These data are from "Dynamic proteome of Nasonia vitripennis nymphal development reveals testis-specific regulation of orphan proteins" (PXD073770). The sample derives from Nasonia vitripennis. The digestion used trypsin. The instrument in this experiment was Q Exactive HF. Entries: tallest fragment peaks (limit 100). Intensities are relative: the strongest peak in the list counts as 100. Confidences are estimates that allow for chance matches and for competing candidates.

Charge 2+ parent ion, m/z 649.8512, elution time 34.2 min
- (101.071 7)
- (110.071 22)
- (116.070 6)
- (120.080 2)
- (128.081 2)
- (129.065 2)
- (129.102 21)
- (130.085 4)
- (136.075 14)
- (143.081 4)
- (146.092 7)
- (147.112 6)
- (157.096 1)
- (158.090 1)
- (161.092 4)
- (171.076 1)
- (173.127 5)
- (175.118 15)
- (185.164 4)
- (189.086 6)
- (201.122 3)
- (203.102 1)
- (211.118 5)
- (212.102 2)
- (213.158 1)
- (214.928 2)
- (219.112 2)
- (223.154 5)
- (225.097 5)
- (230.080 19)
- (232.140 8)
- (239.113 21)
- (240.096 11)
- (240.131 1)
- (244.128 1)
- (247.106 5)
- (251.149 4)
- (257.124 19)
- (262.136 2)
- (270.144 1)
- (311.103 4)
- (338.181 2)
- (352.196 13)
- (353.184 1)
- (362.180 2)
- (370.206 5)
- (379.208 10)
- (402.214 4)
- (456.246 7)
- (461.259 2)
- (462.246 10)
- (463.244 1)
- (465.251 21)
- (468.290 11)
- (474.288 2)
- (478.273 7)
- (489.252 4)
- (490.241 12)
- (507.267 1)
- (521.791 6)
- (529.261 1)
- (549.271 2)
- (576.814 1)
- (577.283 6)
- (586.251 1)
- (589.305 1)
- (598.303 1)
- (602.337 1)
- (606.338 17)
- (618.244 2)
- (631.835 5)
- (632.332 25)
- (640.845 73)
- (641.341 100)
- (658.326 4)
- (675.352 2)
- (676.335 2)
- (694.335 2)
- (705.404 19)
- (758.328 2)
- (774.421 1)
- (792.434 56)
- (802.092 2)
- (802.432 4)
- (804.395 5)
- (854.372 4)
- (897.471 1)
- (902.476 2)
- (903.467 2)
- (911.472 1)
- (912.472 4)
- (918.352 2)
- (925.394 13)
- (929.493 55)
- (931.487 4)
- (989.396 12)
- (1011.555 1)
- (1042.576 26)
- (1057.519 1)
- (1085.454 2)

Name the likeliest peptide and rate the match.
QQIHSVQVFGR, probability 0.99

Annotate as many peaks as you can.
{"101.071": "a1", "110.071": "imm. H", "120.080": "imm. F", "158.090": "y1-NH3", "175.118": "y1", "223.154": "internal IH-CO", "225.097": "internal HS", "232.140": "y2", "239.113": "b2-H2O", "240.096": "b2-NH3", "251.149": "internal IH", "257.124": "b2", "338.181": "b6-H2O 2+", "352.196": "b3-H2O", "353.184": "b3-NH3", "362.180": "y3-NH3", "370.206": "b3", "379.208": "y3", "402.214": "b7-H2O 2+", "456.246": "y8-H2O 2+", "465.251": "y8 2+", "478.273": "y4", "489.252": "b4-H2O", "490.241": "b4-NH3", "507.267": "b4", "521.791": "y9 2+", "576.814": "y10-H2O 2+", "589.305": "y5-NH3", "606.338": "y5", "640.845": "parent-H2O 2+", "641.341": "parent-NH3 2+", "675.352": "b6-H2O", "676.335": "b6-NH3", "705.404": "y6", "774.421": "y7-H2O", "792.434": "y7", "804.395": "b7-NH3", "902.476": "b8-H2O", "903.467": "b8-NH3", "912.472": "y8-NH3", "929.493": "y8", "1042.576": "y9"}

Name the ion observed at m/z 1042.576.
Assignment for m/z 1042.576: y9, i.e. the last 9 residues (IHSVQVFGR), charge 1+.

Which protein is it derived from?
Small ribosomal subunit protein uS9 (100680414, A0A7M7GEU6), residues 7 to 17.

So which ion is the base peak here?
Assignment for m/z 641.341: parent-NH3 2+, i.e. the whole peptide after loss of ammonia.